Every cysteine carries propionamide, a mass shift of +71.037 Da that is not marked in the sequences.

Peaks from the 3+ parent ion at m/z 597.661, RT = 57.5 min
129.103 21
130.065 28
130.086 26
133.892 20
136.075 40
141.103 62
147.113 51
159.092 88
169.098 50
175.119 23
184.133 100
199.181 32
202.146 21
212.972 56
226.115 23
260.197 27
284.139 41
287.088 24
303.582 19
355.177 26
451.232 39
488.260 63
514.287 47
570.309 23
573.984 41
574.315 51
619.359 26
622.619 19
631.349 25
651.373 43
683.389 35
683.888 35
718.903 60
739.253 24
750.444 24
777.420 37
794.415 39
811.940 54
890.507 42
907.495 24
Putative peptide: APWAGAPLHLGQGQFLK
How sure: high
Formula: C85H127N23O20; Monoisotopic mass: 1789.9628 Da; Intensity explained: 56%; Backbone bonds with an ion: 10 of 16; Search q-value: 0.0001; Neutral mass: 1789.961 Da
Peak assignments: 147.113 = y1 | 260.197 = y2 | 777.420 = y7 | 890.507 = y8 | 514.287 = y9++ | 619.359 = y11++ | 683.389 = y13++ | 718.903 = y14++ | 811.940 = y15++ | 573.984 = y16+++ | 169.098 = b2 | 355.177 = b3 | 451.232 = b9++ | 129.103 = y1-H2O | 130.086 = y1-NH3 | 141.103 = a2 | 284.139 = internal-PW | 159.092 = W immonium | 574.315 = y16+++ isotope | 683.888 = y13++ isotope

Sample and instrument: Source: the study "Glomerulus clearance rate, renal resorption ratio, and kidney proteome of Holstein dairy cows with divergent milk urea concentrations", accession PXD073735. The sample was prepared from Bos taurus. Experimental condition: strain: German Holstein; material: kidney cortex and medulla; medium: total mixed ration, 15% crude protein. Protease: trypsin. Acquisition was done on Q Exactive HF.